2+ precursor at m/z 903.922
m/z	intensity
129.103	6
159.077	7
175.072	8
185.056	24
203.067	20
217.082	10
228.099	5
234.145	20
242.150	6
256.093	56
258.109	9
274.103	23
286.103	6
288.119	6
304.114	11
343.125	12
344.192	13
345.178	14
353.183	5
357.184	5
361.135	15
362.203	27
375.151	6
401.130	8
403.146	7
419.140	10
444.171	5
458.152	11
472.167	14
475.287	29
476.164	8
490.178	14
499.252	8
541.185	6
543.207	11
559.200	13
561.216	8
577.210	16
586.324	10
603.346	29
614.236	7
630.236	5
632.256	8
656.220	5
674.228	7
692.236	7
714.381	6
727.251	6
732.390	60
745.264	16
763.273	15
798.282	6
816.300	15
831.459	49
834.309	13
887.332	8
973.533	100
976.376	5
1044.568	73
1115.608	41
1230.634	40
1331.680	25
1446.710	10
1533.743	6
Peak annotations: y2 234.15, y3 362.20, y4 475.29, y5 603.35, y6 732.39, y7 831.46, y9 973.53, y10 1044.57, y11 1115.61, y12 1230.63, y13 1331.68, y14 1446.71, y15 1533.74, b2 203.07, b3 274.10, b4 361.14, b5 476.16, b6 577.21, b7 692.24, b8 763.27, b9 834.31, b11 976.38, y1-H2O 129.10, y3-H2O 344.19, y3-NH3 345.18, y5-NH3 586.32, y6-H2O 714.38, b2-H2O 185.06, b3-H2O 256.09, b4-H2O 343.13, b5-H2O 458.15, b6-H2O 559.20, b7-H2O 674.23, b8-H2O 745.26, b9-H2O 816.30, b10-H2O 887.33, a2 175.07, int(SA) 159.08, int(DT) 217.08, int(QL) 242.15, int(EQ) 258.11, int(SDT-H2O) 286.10, int(TDA) 288.12, int(SDT) 304.11, int(ASDT) 375.15, int(DTDA) 403.15, int(SDTD) 419.14, int(EQLQ) 499.25
Sequences that fit: {"DSASDTDAAAAVEQLQSK": "99%"}
Modifications: none | Elemental formula: C72H119N21O33 | Monoisotopic mass: 1805.8279 Da | Bond coverage: 14 of 17 | Taxon: Verticillium dahliae | Measured neutral mass: 1805.829 Da | Termini: one end was not made by the enzyme | Order not shown by the fragments: D1-S2, S17-K18

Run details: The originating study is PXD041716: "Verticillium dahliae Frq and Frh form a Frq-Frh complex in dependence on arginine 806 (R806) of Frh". The sample was taken from Verticillium dahliae JR2. The sample: strain: JR2; material: mycelium; medium: simulated xylem medium; time: 2 days; extract: GFP pull-down eluate. Proteins were digested with trypsin. The instrument used was Q Exactive HF. Fragments with a clear isotope pattern were recalculated as singly charged ions.